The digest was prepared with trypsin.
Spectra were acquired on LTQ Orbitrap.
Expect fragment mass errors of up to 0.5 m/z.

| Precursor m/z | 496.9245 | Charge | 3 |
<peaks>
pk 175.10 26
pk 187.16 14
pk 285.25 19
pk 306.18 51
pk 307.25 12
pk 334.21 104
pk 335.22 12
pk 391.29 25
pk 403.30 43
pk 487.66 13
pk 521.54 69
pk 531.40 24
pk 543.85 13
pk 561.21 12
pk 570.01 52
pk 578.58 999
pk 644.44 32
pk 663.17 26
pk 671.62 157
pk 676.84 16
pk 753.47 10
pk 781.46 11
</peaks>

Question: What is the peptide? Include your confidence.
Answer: FWNLFHLQPMR [95%]

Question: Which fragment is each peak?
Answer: y1+ at 175.10; b2+ at 334.21; y6++ at 391.29; y3+ at 403.30; y8++ at 521.54; y4+ at 531.40; y9++ at 578.58; y5+ at 644.44; y10++ at 671.62; y6+ at 781.46

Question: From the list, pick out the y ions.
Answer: y1, y3, y4, y5, y6, y8, y9 and y10.

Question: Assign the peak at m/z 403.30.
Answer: What appears at m/z 403.30 is y3+, namely the last 3 residues (PMR), charge 1+.

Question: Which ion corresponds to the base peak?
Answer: Ion: y9++. m/z: 578.58. Corresponds to the last 9 residues (NLFHLQPMR), charge 2+.